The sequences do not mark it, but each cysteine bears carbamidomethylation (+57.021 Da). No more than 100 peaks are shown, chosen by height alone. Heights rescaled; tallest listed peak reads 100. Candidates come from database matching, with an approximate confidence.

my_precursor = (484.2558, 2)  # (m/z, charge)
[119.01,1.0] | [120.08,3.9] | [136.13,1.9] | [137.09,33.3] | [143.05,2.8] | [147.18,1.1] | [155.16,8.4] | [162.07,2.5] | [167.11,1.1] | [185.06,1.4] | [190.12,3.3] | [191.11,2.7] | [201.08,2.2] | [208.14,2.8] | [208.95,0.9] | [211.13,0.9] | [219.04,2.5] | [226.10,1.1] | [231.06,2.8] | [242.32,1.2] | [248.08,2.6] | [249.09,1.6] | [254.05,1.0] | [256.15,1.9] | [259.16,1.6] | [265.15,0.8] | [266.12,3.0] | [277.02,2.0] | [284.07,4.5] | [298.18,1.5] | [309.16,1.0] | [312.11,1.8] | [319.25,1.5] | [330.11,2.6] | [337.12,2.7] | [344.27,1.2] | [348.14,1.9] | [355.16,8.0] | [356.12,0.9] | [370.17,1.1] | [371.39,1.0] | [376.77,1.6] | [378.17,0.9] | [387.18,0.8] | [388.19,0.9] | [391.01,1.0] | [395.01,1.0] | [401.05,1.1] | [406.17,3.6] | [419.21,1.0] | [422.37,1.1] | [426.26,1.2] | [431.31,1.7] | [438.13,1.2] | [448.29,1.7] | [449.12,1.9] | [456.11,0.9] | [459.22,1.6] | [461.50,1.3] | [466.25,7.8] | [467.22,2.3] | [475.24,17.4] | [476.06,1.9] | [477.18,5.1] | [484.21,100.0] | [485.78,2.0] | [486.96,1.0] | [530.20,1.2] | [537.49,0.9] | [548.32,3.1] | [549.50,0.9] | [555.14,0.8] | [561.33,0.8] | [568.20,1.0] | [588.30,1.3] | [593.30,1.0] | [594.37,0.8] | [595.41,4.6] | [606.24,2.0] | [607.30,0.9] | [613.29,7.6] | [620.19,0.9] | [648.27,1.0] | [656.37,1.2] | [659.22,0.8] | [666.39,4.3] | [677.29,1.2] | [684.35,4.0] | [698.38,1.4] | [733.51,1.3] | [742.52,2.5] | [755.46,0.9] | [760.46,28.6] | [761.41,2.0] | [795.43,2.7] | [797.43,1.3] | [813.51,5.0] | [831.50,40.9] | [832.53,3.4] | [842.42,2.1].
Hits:
1) K(+8.01)AFEEAEK(+8.01) (very high)
Formula: C30[13C]12H66N6[15N]4O15
Matched intensity: 40%
Cleavages seen: 4 of 7
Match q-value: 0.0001
Protein match: Transitional endoplasmic reticulum ATPase (VCP, P55072)
Protein's organism: Homo sapiens
Identified fragments:
120.08	immonium F
137.09	y1-H2O
155.16	y1
190.12	b2-H2O
208.14	b2
266.12	y2-H2O
284.07	y2
475.24	precursor-H2O²⁺
666.39	b6-H2O
684.35	b6
760.46	y6
761.41	y6 M+1
795.43	b7-H2O
813.51	b7
831.50	y7
832.53	y7 M+1

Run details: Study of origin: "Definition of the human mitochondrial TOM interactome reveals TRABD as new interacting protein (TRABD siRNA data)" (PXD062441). Sample origin: Homo sapiens. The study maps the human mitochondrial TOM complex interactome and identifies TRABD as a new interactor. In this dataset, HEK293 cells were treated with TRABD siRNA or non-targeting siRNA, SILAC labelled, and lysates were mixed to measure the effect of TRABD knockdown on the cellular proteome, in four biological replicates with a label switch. Sample conditions: strain: HEK293 Flp-In T-REx; material: whole cell lysate; medium: SILAC DMEM high glucose with 10% dialyzed FBS; time: 72 h after siRNA transfection; silac mix: TRABD siRNA versus non-targeting siRNA. Cleaved with trypsin. Spectra from Orbitrap Ascend, fragmentation method HCD. Expect fragment mass errors of up to 0.5 m/z.